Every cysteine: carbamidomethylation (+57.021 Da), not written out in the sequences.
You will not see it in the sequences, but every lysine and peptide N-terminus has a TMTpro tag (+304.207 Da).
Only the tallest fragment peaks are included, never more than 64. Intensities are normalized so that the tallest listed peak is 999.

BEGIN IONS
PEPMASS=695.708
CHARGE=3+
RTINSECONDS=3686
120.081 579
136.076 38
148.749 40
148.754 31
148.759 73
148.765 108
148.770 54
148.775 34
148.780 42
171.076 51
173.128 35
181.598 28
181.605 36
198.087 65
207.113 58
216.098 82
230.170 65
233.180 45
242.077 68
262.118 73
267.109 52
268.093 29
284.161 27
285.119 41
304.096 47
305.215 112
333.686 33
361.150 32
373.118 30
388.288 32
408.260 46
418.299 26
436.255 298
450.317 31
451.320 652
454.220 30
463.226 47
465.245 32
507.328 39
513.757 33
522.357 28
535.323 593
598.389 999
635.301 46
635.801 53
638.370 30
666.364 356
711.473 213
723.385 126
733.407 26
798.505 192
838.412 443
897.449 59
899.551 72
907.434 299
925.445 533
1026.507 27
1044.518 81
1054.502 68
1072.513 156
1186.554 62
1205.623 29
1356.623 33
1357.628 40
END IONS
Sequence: MVMGDSFNTSLFK
Match probability: 99%
Modified residues: only the fixed ones
Monoisotopic mass: 2084.0932 Da
Intensity explained: 81%
Neutral mass: 2084.102 Da
Termini: one end was not made by the enzyme
Residues whose order the peaks leave open: none
Peak annotations: F immonium 120.08, int NT-18 198.09, int NT 216.10, int FN 262.12, int MGD 304.10, intact tag 305.22, a1 408.26, b1 436.26, y1 451.32, a2 507.33, b2 535.32, y2 598.39, a3 638.37, b3 666.36, y3 711.47, b4 723.39, y4 798.51, b5 838.41, a6 897.45, y5 899.55, b6-18 907.43, b6 925.45, a7 1044.52, b7-18 1054.50, b7 1072.51, b8 1186.55, b10-18 1356.62, b10-18 M+1 1357.63

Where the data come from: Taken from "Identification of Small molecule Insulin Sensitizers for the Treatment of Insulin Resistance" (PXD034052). The sample under study is from Mus musculus. Experimental condition: multiplex: pooled TMTpro-16plex channels of mixed experimental conditions. Digestion protease: trypsin. Peptides were fragmented with HCD and the spectra were recorded on Orbitrap Eclipse.